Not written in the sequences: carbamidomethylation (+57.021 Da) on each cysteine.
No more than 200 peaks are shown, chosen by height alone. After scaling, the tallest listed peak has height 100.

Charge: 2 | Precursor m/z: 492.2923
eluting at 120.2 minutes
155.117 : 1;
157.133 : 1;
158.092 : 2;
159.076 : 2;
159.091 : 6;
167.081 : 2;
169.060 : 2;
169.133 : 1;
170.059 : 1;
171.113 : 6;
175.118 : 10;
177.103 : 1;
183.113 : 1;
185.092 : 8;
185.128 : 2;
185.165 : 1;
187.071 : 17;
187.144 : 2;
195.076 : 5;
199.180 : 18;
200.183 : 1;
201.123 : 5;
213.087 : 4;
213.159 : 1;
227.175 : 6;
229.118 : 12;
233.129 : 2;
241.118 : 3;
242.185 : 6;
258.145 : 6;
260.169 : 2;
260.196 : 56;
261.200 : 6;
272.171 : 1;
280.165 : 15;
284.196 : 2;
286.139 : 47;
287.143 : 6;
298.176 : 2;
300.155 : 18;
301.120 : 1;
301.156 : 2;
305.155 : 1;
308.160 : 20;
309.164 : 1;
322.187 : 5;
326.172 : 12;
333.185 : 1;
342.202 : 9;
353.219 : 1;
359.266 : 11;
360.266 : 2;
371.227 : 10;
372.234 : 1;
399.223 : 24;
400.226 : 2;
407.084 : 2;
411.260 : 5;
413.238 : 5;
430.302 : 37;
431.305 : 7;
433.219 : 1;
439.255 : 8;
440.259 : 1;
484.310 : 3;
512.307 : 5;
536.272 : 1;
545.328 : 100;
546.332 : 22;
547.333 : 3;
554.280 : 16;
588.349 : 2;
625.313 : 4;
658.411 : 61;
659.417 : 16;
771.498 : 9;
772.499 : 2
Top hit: [-17.0265]-QTLLDAVIK - 0.99
Modified residues: cyclisation to pyroglutamate on the N-terminus
Chemical formula: C45H78N10O14
Calculated mass: 982.5699 Da
Precursor mass error: +0.2 ppm
Explained intensity: 87%
Bonds covered: 6 of 8
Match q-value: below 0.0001
From protein: Esterase EstC, putative (SPOA0433, Q5LKE8)
Species: Ruegeria pomeroyi
Residues whose order the peaks leave open: Q1-T2, I8-K9
Ions assigned: 260.196 y2, 359.266 y3, 430.302 y4, 545.328 y5, 658.411 y6, 771.498 y7, 213.087 b2, 326.172 b3, 439.255 b4, 554.280 b5, 625.313 b6, 242.185 y2-H2O, 195.076 b2-H2O, 308.160 b3-H2O, 536.272 b5-H2O, 185.092 a2, 298.176 a3, 411.260 a4, 159.076 internal DA-CO, 171.113 internal AV, 185.165 internal VI-CO, 187.071 internal DA, 199.180 internal LL-CO, 201.123 internal LD-CO, 213.159 internal VI, 227.175 internal LL, 229.118 internal LD, 284.196 internal AVI, 286.139 internal DAV, 300.155 internal LDA, 342.202 internal LLD, 399.223 internal LDAV, 413.238 internal LLDA, 200.183 internal LL-CO iso1, 261.200 y2 iso1, 287.143 internal DAV iso1, 301.156 internal LDA iso1, 309.164 b3-H2O iso1, 360.266 y3 iso1, 400.226 internal LDAV iso1, 431.305 y4 iso1, 440.259 b4 iso1, 546.332 y5 iso1, 547.333 y5 iso2, 659.417 y6 iso1, 772.499 y7 iso1

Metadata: Species in the dataset: Alteromonas macleodii and Ruegeria pomeroyi DSS-3. Recorded for this sample: strain: DSS-3; material: cells; medium: acetate. Proteins were cut into peptides with trypsin. Instrument | Orbitrap Fusion.